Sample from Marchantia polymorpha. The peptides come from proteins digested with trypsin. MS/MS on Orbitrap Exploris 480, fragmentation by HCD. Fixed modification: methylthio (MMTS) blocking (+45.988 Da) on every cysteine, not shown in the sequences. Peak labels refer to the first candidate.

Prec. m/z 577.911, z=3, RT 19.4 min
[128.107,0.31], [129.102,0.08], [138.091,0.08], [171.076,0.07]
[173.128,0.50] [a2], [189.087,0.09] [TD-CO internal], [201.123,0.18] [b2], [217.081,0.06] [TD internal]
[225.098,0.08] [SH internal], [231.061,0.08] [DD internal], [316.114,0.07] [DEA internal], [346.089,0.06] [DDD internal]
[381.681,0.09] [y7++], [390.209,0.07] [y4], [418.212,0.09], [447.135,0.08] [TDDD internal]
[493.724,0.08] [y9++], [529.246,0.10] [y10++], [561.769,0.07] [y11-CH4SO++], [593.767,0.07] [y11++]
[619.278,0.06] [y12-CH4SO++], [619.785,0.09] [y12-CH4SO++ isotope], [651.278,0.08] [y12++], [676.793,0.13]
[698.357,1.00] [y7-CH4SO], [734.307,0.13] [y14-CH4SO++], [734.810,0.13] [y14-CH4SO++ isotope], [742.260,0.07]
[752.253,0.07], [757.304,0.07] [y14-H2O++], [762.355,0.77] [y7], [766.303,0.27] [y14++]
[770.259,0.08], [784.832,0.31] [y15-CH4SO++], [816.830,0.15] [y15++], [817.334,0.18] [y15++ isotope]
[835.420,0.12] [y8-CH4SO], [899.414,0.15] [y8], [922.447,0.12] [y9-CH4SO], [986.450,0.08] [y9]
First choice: VTDDDEASHPQM[+15.9949]AGSR (confident)
Modified residues: oxidation on M12
Calculated monoisotopic mass: 1730.7166 Da
Backbone bonds with an ion: 9 of 15
Protein's organism: Marchantia polymorpha
Order not fixed by the main ion series: P10-M12, A13-R16